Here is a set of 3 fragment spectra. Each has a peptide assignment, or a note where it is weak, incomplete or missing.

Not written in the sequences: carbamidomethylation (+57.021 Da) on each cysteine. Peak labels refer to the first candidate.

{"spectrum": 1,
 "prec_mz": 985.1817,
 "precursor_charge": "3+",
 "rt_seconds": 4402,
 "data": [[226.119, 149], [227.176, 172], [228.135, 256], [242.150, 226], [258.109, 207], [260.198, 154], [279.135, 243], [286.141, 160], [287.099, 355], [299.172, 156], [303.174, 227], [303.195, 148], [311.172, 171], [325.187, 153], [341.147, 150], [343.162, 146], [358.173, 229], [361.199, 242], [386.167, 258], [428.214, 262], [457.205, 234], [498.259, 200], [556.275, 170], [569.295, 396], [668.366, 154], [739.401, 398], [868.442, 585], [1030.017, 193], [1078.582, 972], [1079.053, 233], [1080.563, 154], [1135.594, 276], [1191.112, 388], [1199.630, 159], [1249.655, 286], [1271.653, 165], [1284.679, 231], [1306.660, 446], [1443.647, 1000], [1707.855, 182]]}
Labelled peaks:
| m/z | ion |
|---|---|
| 228.135 | b2 |
| 286.141 | y2-NH3 |
| 303.174 | y2 |
| 556.275 | y9^2 |
| 668.366 | b12-H2O^2 |
| 1079.053 | b19^2 |
| 1080.563 | b10 |
| 1191.112 | b21^2 |
| 1271.653 | y10 |
Sequence: INQTKGLVPECLNTLCSPMHSRLQR with an M+1 precursor (prob. 0.80) or anything else (prob. 0.20)

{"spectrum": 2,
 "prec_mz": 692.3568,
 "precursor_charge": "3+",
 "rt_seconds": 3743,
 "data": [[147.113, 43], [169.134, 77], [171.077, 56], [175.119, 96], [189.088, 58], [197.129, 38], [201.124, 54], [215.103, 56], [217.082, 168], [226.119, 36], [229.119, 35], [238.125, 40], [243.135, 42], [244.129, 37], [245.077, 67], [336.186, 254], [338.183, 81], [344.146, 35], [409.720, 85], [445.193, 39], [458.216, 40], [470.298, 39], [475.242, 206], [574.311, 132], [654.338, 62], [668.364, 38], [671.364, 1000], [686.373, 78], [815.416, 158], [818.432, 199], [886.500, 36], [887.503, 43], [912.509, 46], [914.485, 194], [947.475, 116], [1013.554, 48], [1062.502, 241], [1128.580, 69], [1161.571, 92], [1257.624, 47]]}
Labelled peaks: -
Sequence: not identified

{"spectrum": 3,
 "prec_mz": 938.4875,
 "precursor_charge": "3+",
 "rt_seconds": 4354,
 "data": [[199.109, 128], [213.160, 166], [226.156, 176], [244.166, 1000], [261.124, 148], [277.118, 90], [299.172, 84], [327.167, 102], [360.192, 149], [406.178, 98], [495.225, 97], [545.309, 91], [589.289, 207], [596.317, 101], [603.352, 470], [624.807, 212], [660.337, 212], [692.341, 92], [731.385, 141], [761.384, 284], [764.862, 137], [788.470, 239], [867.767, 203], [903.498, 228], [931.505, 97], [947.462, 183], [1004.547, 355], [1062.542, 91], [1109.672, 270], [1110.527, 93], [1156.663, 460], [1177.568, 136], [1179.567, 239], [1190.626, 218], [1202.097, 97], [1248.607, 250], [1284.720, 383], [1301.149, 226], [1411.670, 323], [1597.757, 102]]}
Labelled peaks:
| m/z | ion |
|---|---|
| 213.160 | b2 |
| 764.862 | y13^2 |
| 867.767 | y24^3 |
| 1004.547 | y9 |
| 1301.149 | y24^2 |
Sequence: IVVAMAKESVN[+0.9840]AAFEM[+15.9949]TLTEGSKLEK (prob. 0.50) or IVVAMAKESVNAAFEM[+15.9949]TLTEGSKLEK with an M+1 precursor (prob. 0.10) or anything else (prob. 0.40)
The 1 Da shift has two readings: isotope or deamidation.

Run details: The proteins underwent trypsin digestion. Run on Q Exactive HF, fragmented with HCD.